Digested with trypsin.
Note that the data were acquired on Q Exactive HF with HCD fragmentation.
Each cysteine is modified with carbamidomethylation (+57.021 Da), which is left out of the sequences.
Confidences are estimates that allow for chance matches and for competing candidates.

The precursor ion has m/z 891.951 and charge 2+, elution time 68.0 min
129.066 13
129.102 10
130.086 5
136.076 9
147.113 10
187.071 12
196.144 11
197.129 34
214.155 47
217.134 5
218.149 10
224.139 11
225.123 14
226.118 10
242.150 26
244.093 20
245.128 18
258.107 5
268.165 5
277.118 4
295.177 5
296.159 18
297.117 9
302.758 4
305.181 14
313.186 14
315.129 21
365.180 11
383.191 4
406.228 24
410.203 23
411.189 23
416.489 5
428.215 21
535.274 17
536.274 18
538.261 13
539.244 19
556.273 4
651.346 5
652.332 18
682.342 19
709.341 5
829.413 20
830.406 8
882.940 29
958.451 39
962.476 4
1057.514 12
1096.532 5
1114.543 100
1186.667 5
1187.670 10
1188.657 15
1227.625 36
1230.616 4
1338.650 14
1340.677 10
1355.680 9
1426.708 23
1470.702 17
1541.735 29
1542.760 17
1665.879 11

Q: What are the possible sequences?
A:
1) QLADQLGVEFFETSAK	almost certain

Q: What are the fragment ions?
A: 147.113 [y1], 218.149 [y2], 305.181 [y3], 406.228 [y4], 535.274 [y5], 682.342 [y6], 829.413 [y7], 958.451 [y8], 1057.514 [y9], 1114.543 [y10], 1227.625 [y11], 1355.680 [y12], 1470.702 [y13], 1541.735 [y14], 242.150 [b2], 313.186 [b3], 428.215 [b4], 556.273 [b5], 129.102 [y1-H2O], 130.086 [y1-NH3], 1096.532 [y10-H2O], 1338.650 [y12-NH3], 224.139 [b2-H2O], 225.123 [b2-NH3], 295.177 [b3-H2O], 296.159 [b3-NH3], 410.203 [b4-H2O], 411.189 [b4-NH3], 538.261 [b5-H2O], 539.244 [b5-NH3], 651.346 [b6-H2O], 652.332 [b6-NH3], 709.341 [b7-NH3], 1230.616 [b11-H2O], 214.155 [a2], 882.940 [precursor-H2O²⁺], 187.071 [internal AD], 244.093 [internal DQ], 277.118 [internal EF], 315.129 [internal ADQ]

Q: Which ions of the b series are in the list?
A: b2, b3, b4 and b5.

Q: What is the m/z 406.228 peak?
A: m/z: 406.228 | Ion: y4 | Description: the last 4 residues (TSAK), charge 1+